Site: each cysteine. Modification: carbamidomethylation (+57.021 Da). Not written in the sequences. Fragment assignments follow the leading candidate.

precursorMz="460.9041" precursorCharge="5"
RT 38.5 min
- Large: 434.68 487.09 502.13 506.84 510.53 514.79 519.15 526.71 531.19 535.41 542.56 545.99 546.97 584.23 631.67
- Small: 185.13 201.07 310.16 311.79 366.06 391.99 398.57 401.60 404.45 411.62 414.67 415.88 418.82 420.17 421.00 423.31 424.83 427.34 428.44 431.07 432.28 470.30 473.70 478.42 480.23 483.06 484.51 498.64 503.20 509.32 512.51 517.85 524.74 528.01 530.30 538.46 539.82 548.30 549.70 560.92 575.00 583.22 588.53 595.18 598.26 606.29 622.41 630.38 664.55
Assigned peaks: y9^2+ at 545.99 | b7^2+ at 421.00 | a2 at 201.07 | y4 at 509.32 | y15^3+ or b10^2+ at 606.29 | y5 at 622.41 | y2 at 310.16
Proposed peptides:
#1 DLKKLNKNKKLVKKLAKKY | probable, 90%
Mods: none | Elemental formula: C107H194N30O25 | Calculated monoisotopic mass: 2299.4831 Da | Bonds covered: 5 of 18 | Order taken from the database: D1-K7, N8-K10, L11-K14, A16-K17, K18-Y19

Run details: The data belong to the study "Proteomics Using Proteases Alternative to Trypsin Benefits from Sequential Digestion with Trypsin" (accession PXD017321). Material from Schizosaccharomyces pombe OY26 was analysed. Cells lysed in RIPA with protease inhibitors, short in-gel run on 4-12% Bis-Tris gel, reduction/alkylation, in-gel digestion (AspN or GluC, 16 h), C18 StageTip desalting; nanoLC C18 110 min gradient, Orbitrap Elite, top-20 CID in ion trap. Protease used: Asp-N. Recorded with CID fragmentation (instrument: LTQ Orbitrap Elite). The fragment scans are low resolution (about ±0.5 m/z).